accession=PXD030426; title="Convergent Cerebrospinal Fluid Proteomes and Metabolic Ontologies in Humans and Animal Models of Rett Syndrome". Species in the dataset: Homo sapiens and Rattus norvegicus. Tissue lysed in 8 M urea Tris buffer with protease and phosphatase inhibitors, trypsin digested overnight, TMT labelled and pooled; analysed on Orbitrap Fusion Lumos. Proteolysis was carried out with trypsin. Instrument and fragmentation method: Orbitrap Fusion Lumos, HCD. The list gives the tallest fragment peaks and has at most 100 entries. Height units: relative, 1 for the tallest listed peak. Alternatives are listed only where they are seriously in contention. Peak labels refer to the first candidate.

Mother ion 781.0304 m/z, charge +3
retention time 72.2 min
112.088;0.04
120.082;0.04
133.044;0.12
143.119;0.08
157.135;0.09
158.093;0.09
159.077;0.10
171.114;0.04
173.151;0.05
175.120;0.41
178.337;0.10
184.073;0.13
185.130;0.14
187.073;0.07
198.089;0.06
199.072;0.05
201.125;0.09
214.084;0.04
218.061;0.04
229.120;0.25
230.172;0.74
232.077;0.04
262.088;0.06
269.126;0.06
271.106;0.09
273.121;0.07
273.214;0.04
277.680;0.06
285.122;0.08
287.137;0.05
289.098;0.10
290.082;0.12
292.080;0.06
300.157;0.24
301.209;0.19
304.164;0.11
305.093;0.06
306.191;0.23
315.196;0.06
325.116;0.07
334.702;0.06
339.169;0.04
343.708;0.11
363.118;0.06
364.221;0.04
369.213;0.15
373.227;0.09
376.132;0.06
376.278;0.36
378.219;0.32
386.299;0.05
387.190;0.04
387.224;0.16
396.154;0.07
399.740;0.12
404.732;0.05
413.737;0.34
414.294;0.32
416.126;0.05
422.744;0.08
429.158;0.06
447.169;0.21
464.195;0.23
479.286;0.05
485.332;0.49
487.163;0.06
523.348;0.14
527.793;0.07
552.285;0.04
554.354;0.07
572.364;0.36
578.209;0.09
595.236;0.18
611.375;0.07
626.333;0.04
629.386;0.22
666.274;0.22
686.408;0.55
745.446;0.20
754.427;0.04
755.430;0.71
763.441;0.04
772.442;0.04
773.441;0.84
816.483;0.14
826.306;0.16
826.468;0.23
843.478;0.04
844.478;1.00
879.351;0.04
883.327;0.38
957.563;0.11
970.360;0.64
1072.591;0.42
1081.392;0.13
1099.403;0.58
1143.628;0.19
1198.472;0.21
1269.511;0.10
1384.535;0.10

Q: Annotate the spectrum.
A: 175.120: y1 +R | 304.164: y2 +E | 464.195: y3 +C[+57.0215] | 595.236: y4 +M | 666.274: y5 +A | 826.306: y6 +C[+57.0215] | 883.327: y7 +G | 970.360: y8 +S | 1099.403: y9 +E | 1198.472: y10 +V | 1269.511: y11 +A | 1384.535: y12 +D | 301.209: b1 +[+229.1629]-A | 414.294: b2 +L | 485.332: b3 +A | 572.364: b4 +S | 629.386: b5 +G | 686.408: b6 +G | 773.441: b7 +S | 844.478: b8 +A | 957.563: b9 +L | 1072.591: b10 +D | 1143.628: b11 +A | 158.093: y1-NH3 | 287.137: y2-NH3 | 447.169: y3-NH3 | 578.209: y4-NH3 | 1081.392: y9-H2O | 554.354: b4-H2O | 611.375: b5-H2O | 755.430: b7-H2O | 826.468: b8-H2O | 273.214: a1 | 386.299: a2 | 745.446: a7 | 816.483: a8 | 143.119: AV-CO internal | 157.135: LA-CO internal | 159.077: AS internal | 171.114: AV internal | 185.130: LA internal | 187.073: DA internal | 201.125: LD-CO internal | 218.061: GC[+57.0215] internal | 229.120: LD internal | 232.077: C[+57.0215]A internal | 262.088: C[+57.0215]E-CO internal | 273.121: ASGG internal | 289.098: GC[+57.0215]A internal | 290.082: C[+57.0215]E internal | 292.080: MC[+57.0215] internal | 300.157: ALD internal | 305.093: SGC[+57.0215] internal | 363.118: C[+57.0215]AM internal | 376.132: SGC[+57.0215]A internal | 387.190: SALD internal | 112.088: R-NH3 immonium | 133.044: C(cam) immonium | 230.172: whole tag

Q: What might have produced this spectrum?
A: [+229.1629]-ALASGGSALDAVESGC[+57.0215]AMC[+57.0215]ER (0.99)

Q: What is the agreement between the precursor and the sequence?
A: That is an error of -0.7 ppm, since the calculated m/z is 781.0310.

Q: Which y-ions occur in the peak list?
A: y1, y2, y3, y4, y5, y6, y7, y8, y9, y10, y11 and y12.

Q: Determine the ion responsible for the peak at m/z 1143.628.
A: m/z 1143.628: b11, the first 11 residues (ALASGGSALDA), charge 1+.

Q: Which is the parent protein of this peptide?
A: N(4)-(beta-N-acetylglucosaminyl)-L-asparaginase (AGA, P20933, Homo sapiens), residues 46 to 66.